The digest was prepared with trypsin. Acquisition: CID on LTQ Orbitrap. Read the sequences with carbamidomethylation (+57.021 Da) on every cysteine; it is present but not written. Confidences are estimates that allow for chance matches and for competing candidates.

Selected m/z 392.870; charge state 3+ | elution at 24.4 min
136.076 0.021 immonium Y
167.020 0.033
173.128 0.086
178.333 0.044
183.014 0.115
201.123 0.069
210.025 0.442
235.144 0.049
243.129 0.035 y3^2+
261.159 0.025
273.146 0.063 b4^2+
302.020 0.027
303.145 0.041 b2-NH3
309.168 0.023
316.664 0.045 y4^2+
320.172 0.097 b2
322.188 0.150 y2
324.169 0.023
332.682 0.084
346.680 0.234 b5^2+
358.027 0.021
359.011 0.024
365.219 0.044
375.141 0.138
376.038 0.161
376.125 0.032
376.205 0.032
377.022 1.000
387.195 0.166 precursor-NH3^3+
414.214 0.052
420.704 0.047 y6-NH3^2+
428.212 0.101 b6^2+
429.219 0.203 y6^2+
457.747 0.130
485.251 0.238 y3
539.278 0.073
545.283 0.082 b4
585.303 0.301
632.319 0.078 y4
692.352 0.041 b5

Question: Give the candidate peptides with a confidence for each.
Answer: YRPQFYFR
ID confidence: 0.95

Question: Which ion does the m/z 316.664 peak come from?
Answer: The ion observed at m/z 316.664 is y4^2+. It represents the last 4 residues (FYFR), charge 2+.

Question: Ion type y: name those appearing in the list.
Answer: y2, y3, y4 and y6.

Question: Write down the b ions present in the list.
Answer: b2, b4, b5 and b6.

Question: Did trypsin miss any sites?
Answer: No missed cleavages.